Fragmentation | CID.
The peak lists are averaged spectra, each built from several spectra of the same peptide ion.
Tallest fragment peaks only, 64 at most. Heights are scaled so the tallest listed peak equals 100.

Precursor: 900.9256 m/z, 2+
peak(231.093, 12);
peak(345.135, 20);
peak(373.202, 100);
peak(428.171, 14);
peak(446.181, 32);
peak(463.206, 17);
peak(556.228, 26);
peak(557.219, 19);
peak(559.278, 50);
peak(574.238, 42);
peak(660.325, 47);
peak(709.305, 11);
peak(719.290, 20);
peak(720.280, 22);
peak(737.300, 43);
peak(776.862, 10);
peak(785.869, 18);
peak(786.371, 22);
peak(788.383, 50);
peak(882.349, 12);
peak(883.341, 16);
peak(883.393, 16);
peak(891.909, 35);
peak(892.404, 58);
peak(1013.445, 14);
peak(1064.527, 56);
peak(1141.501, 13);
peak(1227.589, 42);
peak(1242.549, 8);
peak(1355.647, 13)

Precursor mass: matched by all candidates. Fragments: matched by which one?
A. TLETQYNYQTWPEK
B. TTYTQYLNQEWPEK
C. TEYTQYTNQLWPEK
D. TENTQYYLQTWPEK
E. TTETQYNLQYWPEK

Answer: D, TENTQYYLQTWPEK. Matched b and y ions by option: 7 for A, 3 for B, 5 for C, 16 for D and 3 for E.

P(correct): 99%
Ions assigned: b2 (231.09) | b3 (345.14) | y3 (373.20) | b4-H2O (428.17) | b4 (446.18) | b5-H2O (556.23) | b5-NH3 (557.22) | y4 (559.28) | b5 (574.24) | y5 (660.33) | a6 (709.31) | b6-H2O (719.29) | b6-NH3 (720.28) | b6 (737.30) | y12-H2O²⁺ (776.86) | y12²⁺ (785.87) | y12²⁺ 13C (786.37) | y6 (788.38) | b7-H2O (882.35) | b7-NH3 (883.34) | parent-H2O²⁺ (891.91) | parent-NH3²⁺ (892.40) | b8 (1013.45) | y8 (1064.53) | b9 (1141.50) | y9 (1227.59) | b10 (1242.55) | y10 (1355.65)